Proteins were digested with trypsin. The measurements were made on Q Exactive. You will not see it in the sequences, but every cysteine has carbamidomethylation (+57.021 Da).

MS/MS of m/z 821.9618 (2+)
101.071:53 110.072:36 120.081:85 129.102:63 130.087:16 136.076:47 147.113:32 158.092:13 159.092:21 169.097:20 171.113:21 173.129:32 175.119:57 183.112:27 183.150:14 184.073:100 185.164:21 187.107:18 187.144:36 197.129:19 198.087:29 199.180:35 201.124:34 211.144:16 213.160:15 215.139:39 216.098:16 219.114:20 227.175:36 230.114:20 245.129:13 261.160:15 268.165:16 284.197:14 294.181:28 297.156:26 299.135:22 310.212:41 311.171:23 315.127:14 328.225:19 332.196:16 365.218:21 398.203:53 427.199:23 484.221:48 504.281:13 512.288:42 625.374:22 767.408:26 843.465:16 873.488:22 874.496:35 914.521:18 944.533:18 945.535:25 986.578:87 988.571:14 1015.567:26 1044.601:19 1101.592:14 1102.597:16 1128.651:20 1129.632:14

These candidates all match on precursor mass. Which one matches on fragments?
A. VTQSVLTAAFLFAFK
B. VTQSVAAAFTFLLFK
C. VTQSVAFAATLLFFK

A, sequence VTQSVLTAAFLFAFK. Matching b and y ions: 10 for A, 5 for B and 4 for C.

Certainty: 99%
Annotation:
* 147.113 = y_1+
* 294.181 = y_2+
* 365.218 = y_3+
* 512.288 = y_4+
* 625.374 = y_5+
* 843.465 = y_7+
* 914.521 = y_8+
* 1015.567 = y_9+
* 1128.651 = y_10+
* 201.124 = b_2+
* 129.102 = y_1-H2O+
* 130.087 = y_1-NH3+
* 183.112 = b_2-H2O+
* 311.171 = b_3-H2O+
* 398.203 = b_4-H2O+
* 173.129 = a_2+
* 332.196 = internal-AFL
* 101.071 = imm(Q)
* 120.081 = imm(F)